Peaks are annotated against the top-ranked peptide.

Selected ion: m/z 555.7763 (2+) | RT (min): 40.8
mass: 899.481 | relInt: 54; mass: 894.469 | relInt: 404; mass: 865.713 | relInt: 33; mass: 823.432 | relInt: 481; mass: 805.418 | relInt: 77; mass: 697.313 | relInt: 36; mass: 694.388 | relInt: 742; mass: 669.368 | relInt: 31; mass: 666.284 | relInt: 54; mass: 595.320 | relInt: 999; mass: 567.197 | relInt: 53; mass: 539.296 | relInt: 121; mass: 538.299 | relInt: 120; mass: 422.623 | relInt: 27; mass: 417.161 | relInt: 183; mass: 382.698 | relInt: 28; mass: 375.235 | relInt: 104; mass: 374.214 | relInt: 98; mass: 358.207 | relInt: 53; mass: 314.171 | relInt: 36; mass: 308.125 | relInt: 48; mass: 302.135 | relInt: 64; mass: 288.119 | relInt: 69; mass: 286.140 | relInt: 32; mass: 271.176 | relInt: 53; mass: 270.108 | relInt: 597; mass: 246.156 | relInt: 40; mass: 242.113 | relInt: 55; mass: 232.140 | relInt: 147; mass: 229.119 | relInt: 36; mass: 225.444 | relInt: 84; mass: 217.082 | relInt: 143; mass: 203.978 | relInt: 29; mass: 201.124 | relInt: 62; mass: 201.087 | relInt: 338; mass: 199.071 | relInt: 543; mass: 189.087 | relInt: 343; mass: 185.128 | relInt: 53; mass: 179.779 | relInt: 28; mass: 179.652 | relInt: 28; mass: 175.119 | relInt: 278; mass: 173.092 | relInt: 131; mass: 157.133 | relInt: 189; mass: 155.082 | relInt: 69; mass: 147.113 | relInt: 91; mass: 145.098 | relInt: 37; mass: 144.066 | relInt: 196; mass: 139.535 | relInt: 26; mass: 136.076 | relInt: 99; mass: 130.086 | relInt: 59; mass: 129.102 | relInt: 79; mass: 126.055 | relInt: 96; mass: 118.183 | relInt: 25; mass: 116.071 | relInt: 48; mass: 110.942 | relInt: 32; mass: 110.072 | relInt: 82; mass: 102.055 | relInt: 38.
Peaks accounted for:
  175.12 y1
  375.24 y3
  538.30 y4
  595.32 y5
  694.39 y6
  823.43 y7
  894.47 y8
  217.08 b2
  288.12 b3
  417.16 b4
  271.18 y2-NH3
  358.21 y3-NH3
  805.42 y7-H2O
  199.07 b2-H2O
  270.11 b3-H2O
  189.09 a2
  145.10 internal TA-CO
  155.08 internal TA-H2O
  173.09 internal TA
  201.09 internal AE
  201.12 internal SL
  229.12 internal EV
  286.14 internal EVG
  302.14 internal TAE
  308.13 internal GYS
  102.06 Imm-E
  136.08 Imm-Y
Hits:
1. DTAEVGYSLR - 0.99
Modified residues: none | Calculated mass: 1109.5353 Da | Explained intensity: 76% | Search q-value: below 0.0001 | Measured neutral mass: 1109.538 Da

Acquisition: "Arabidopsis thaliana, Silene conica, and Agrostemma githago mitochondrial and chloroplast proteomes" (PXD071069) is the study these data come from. Sample details: organism: Arabidopsis thaliana; strain: Col-0; material: purified chloroplasts from rosette leaves; time: about 9 weeks after sowing; medium: potting mix, short day (10 h light); extract: PreOmics iST lysis, S-trap tryptic digest. Proteolytic enzyme: trypsin. MS/MS on Q Exactive HF, fragmentation by HCD.